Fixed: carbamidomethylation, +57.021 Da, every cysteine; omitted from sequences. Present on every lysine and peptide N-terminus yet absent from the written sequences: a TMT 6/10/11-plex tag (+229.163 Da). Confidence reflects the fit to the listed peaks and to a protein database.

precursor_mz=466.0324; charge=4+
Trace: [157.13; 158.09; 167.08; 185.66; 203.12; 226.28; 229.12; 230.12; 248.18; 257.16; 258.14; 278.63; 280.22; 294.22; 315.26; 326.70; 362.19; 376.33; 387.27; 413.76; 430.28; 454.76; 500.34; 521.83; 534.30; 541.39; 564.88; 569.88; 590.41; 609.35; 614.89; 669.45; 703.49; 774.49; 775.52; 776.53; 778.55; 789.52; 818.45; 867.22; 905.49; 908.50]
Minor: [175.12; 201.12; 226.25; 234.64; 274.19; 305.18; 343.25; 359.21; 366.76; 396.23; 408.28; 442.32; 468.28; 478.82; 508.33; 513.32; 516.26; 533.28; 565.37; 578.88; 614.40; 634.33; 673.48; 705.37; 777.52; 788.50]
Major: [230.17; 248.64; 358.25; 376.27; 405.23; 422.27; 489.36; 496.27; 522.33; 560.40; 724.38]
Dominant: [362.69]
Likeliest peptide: KQQISLATQMVR
Certainty: 99%
Alternative assignments: nothing close
Calculated mass: 1860.1021 Da
Intensity explained: 31%
From protein: T-complex protein 1 subunit epsilon (CCT5, P48643)
Protein's organism: Homo sapiens
Measured neutral mass: 1860.100 Da
Peak annotations: 158.09 (y1-17), 175.12 (y1), 203.12 (y3(2+)), 230.17 (intact tag), 257.16 (y2-17), 274.19 (y2), 294.22 (b1(2+)), 358.25 (b2(2+)), 405.23 (y3), 413.76 (b3-17(2+)), 422.27 (b3(2+)), 478.82 (b4(2+)), 513.32 (b5-18(2+)), 516.26 (y4-17), 522.33 (b5(2+)), 533.28 (y4), 569.88 (b6-18(2+)), 578.88 (b6(2+)), 614.40 (b7(2+)), 634.33 (y5), 705.37 (y6), 818.45 (y7), 905.49 (y8)

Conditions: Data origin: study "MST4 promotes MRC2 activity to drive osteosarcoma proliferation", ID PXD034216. Material from Homo sapiens was analysed. The digesting enzyme was trypsin. The mass spectrometer used was Orbitrap Fusion, with HCD as the fragmentation method.